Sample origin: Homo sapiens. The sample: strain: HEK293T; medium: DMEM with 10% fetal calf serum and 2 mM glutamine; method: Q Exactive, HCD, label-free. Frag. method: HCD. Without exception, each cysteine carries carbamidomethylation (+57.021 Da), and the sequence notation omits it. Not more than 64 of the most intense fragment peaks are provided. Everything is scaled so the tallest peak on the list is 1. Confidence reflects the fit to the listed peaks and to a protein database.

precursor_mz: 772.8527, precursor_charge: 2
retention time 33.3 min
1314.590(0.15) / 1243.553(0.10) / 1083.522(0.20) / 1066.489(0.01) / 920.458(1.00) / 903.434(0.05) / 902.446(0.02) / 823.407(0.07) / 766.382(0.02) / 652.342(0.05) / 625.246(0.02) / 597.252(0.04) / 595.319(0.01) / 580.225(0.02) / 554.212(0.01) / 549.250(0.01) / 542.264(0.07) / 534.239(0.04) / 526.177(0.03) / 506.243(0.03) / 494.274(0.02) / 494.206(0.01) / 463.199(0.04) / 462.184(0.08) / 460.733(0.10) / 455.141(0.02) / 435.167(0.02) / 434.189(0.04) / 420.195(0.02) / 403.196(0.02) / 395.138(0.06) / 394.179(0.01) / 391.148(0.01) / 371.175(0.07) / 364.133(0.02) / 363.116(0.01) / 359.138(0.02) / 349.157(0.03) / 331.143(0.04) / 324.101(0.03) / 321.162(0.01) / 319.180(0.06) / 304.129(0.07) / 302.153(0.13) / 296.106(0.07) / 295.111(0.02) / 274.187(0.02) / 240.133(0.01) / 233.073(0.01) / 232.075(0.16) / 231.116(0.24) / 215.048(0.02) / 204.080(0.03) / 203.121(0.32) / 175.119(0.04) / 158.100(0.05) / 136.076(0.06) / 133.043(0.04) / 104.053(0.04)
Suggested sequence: MVACYPGNGTGYVR - confident
Stretches of unproven order: M1-V2, G11-Y12
Ions assigned: 104.053 [immonium M]; 133.043 [immonium C(cam)]; 136.076 [immonium Y]; 175.119 [y1]; 203.121 [a2]; 204.080 [int AC-CO]; 231.116 [b2]; 232.075 [int AC]; 274.187 [y2]; 296.106 [int CY-CO]; 302.153 [b3]; 324.101 [int CY]; 331.143 [int VAC]; 395.138 [int ACY]; 403.196 [y8-H2O 2+]; 434.189 [a4]; 460.733 [y9 2+]; 462.184 [b4]; 494.206 [int VACY]; 494.274 [y4]; 542.264 [y10 2+]; 595.319 [y5]; 597.252 [a5]; 625.246 [b5]; 652.342 [y6]; 766.382 [y7]; 823.407 [y8]; 902.446 [y9-H2O]; 903.434 [y9-NH3]; 920.458 [y9]; 1066.489 [y10-NH3]; 1083.522 [y10]; 1243.553 [y11]; 1314.590 [y12]